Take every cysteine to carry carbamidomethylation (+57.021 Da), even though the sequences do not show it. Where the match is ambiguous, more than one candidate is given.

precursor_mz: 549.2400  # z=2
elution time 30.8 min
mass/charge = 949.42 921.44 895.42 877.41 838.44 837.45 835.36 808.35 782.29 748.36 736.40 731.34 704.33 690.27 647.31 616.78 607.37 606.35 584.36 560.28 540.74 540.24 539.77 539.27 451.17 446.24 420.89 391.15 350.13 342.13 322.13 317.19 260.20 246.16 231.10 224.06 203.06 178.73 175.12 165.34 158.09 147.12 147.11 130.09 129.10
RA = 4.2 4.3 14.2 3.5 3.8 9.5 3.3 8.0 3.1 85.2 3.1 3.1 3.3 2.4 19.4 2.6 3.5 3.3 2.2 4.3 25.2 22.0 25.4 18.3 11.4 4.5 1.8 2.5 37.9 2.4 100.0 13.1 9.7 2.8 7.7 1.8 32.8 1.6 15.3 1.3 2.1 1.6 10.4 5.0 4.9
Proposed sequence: [Acetyl]-CFTSNEAAR (very strong, 99%)
Mods: acetylation on the N-terminus; Calculated mass: 1096.4608 Da; Share of listed intensity explained: 41%; From protein: tRNA (guanine(6)-N(2))-methyltransferase THUMP3 (THUMPD3, Q9BV44); Location: 239-247; Observed mass: 1096.465 Da; Residues the ladder does not order: none
Fragment annotation: {"y1": 175.12, "y2": 246.16, "y3": 317.19, "y4": 446.24, "y5": 560.28, "y6": 647.31, "y7": 748.36, "y8": 895.42, "b3": 451.17, "y1-NH3": 158.09, "y7-NH3": 731.34, "y8-H2O": 877.41, "precursor-H2O^2": 540.24, "precursor-NH3^2": 540.74}

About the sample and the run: Sample source (organism): Homo sapiens. Fragmentation technique: HCD.